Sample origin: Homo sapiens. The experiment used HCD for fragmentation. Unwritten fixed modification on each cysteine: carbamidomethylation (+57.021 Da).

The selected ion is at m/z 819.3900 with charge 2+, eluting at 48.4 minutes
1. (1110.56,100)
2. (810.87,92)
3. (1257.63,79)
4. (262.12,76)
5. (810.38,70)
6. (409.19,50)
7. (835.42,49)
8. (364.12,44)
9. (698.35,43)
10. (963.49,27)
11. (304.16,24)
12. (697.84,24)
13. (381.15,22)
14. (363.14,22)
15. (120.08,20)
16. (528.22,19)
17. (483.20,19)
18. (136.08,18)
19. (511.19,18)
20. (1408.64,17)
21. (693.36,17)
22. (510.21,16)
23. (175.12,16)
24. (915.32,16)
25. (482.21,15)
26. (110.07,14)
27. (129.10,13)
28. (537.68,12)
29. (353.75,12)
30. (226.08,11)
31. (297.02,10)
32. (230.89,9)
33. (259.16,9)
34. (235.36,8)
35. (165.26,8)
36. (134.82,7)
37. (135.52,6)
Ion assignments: 175.12 y1 +R, 304.16 y2 +E, 693.36 y5 +FLE, 835.42 y7 +AA, 963.49 y8 +Q, 1110.56 y9 +F, 1257.63 y10 +F, 697.84 y11(2+) +H, 381.15 b3 +QDH, 528.22 b4 +F, 226.08 b2-H2O, 363.14 b3-H2O, 364.12 b3-NH3, 510.21 b4-H2O, 511.19 b4-NH3, 810.38 parent-H2O(2+), 810.87 parent-NH3(2+), 110.07 imm(H), 120.08 imm(F)
Candidate sequences:
#1 QDHFFQAAFLEER 99%
Modifications: none; Matched intensity: 66%; Bond coverage: 8 of 12; Observed mass: 1636.765 Da; Residues the ladder does not order: Q1-D2, F9-E11